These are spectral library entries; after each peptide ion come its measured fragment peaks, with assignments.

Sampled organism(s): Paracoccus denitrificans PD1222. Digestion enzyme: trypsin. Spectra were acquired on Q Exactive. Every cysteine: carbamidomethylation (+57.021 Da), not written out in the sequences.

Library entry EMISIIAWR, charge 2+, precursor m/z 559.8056
Mz 84.045 Int 44 imm E-H2O,
Mz 84.082 Int 28,
Mz 86.097 Int 999 imm L/I,
Mz 102.056 Int 87 a1+,
Mz 104.054 Int 100 imm M,
Mz 110.072 Int 97,
Mz 112.087 Int 41 imm R-NH3,
Mz 120.081 Int 182,
Mz 129.102 Int 28,
Mz 136.076 Int 104,
Mz 143.082 Int 31,
Mz 143.118 Int 39,
Mz 157.133 Int 39 internal IA-CO,
Mz 158.092 Int 39 y1-NH3+,
Mz 167.081 Int 56,
Mz 169.098 Int 30,
Mz 173.129 Int 49 internal IS-CO,
Mz 175.119 Int 386 y1+,
Mz 183.114 Int 46 internal IS-H2O,
Mz 185.092 Int 156,
Mz 185.128 Int 121 internal IA,
Mz 185.165 Int 126,
Mz 187.145 Int 38,
Mz 201.087 Int 31,
Mz 201.124 Int 103 internal IS,
Mz 203.085 Int 32,
Mz 213.161 Int 39,
Mz 214.119 Int 120,
Mz 215.086 Int 54,
Mz 215.140 Int 33,
Mz 226.119 Int 45,
Mz 233.096 Int 375 a2+,
Mz 243.080 Int 30 b2-H2O+,
Mz 256.166 Int 51,
Mz 261.090 Int 263 b2+,
Mz 268.164 Int 32,
Mz 268.633 Int 27,
Mz 286.123 Int 49,
Mz 297.156 Int 176,
Mz 327.205 Int 29,
Mz 328.169 Int 38,
Mz 339.203 Int 107,
Mz 357.160 Int 92,
Mz 358.173 Int 42,
Mz 361.199 Int 30 y2+,
Mz 384.188 Int 95,
Mz 410.240 Int 190,
Mz 425.186 Int 98,
Mz 428.197 Int 108,
Mz 428.252 Int 44,
Mz 432.235 Int 150 y3+,
Mz 446.208 Int 36,
Mz 470.246 Int 98,
Mz 541.284 Int 49,
Mz 545.323 Int 256 y4+,
Mz 658.399 Int 100 y5+,
Mz 745.434 Int 379 y6+,
Mz 858.509 Int 106 y7+,
Mz 859.523 Int 39
Probability correct: 99%

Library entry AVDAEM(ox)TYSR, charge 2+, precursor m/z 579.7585
Mz 84.045 Int 12 imm E-H2O,
Mz 86.097 Int 77,
Mz 88.040 Int 17 imm D,
Mz 100.076 Int 13,
Mz 102.056 Int 22 imm E,
Mz 143.118 Int 999 a2+,
Mz 159.077 Int 72 internal DA-CO,
Mz 171.113 Int 342 b2+,
Mz 175.119 Int 77 y1+,
Mz 187.072 Int 66 internal DA,
Mz 187.108 Int 14 internal VD-CO,
Mz 197.129 Int 12,
Mz 199.181 Int 71,
Mz 201.087 Int 21 internal AE,
Mz 215.103 Int 45 internal VD,
Mz 227.175 Int 33,
Mz 258.109 Int 13,
Mz 262.151 Int 67 y2+,
Mz 274.188 Int 22,
Mz 286.140 Int 218 b3+,
Mz 316.114 Int 41 internal DAE,
Mz 329.182 Int 14 a4+,
Mz 357.178 Int 21 b4+,
Mz 383.662 Int 16,
Mz 387.152 Int 17,
Mz 425.215 Int 54 y3+,
Mz 508.252 Int 15 y4-H2O+,
Mz 526.263 Int 82 y4+,
Mz 561.300 Int 19,
Mz 609.301 Int 70 y5-CH4SO+,
Mz 673.298 Int 114 y5+,
Mz 676.325 Int 34,
Mz 738.343 Int 83 y6-CH4SO+,
Mz 784.331 Int 14 y6-H2O+,
Mz 802.341 Int 91 y6+,
Mz 804.387 Int 31,
Mz 809.379 Int 86 y7-CH4SO+,
Mz 873.379 Int 103 y7+,
Mz 906.399 Int 14,
Mz 907.390 Int 12,
Mz 924.407 Int 279 y8-CH4SO+,
Mz 933.428 Int 38,
Mz 970.393 Int 30 y8-H2O+,
Mz 987.390 Int 17,
Mz 988.404 Int 260 y8+
Probability correct: 99%

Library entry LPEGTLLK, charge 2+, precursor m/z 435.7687
Mz 66.501 Int 13,
Mz 66.505 Int 91,
Mz 69.071 Int 23,
Mz 70.066 Int 567 imm P,
Mz 72.082 Int 559,
Mz 74.061 Int 33 imm T,
Mz 84.045 Int 50 imm E-H2O,
Mz 84.082 Int 110 imm K-NH3,
Mz 86.097 Int 999 imm L/I,
Mz 88.040 Int 27,
Mz 100.113 Int 26,
Mz 101.071 Int 14,
Mz 102.056 Int 74 imm E,
Mz 110.072 Int 28,
Mz 112.087 Int 12,
Mz 115.087 Int 14,
Mz 120.081 Int 88,
Mz 129.103 Int 144 y1-H2O+,
Mz 130.087 Int 124 y1-NH3+,
Mz 136.076 Int 14,
Mz 143.118 Int 43,
Mz 147.113 Int 190 y1+,
Mz 158.093 Int 23,
Mz 171.113 Int 28,
Mz 173.129 Int 24,
Mz 175.107 Int 16,
Mz 175.120 Int 151,
Mz 183.149 Int 80 a2+,
Mz 199.108 Int 75 internal PE-CO,
Mz 211.144 Int 40 b2+,
Mz 226.155 Int 28,
Mz 227.103 Int 85 internal PE,
Mz 233.165 Int 41,
Mz 246.157 Int 42,
Mz 254.150 Int 28,
Mz 260.197 Int 54 y2+,
Mz 284.125 Int 27 internal PEG,
Mz 288.118 Int 24 internal EGT,
Mz 322.186 Int 14 y6-NH3++,
Mz 367.163 Int 13,
Mz 370.222 Int 28 y7-H2O++,
Mz 379.227 Int 634 y7++,
Mz 383.193 Int 24,
Mz 385.171 Int 34 internal PEGT,
Mz 393.225 Int 103,
Mz 480.245 Int 34 b5-H2O+,
Mz 482.307 Int 37,
Mz 494.272 Int 38,
Mz 497.309 Int 14,
Mz 498.259 Int 42 b5+,
Mz 504.257 Int 23,
Mz 522.268 Int 158,
Mz 531.349 Int 96 y5+,
Mz 583.345 Int 43 a6+,
Mz 593.329 Int 22 b6-H2O+,
Mz 609.305 Int 45,
Mz 611.339 Int 35 b6+,
Mz 612.340 Int 54,
Mz 621.338 Int 25,
Mz 642.389 Int 19 y6-H2O+,
Mz 655.369 Int 12,
Mz 660.394 Int 155 y6+,
Mz 683.371 Int 69,
Mz 757.451 Int 169 y7+
Probability correct: 99%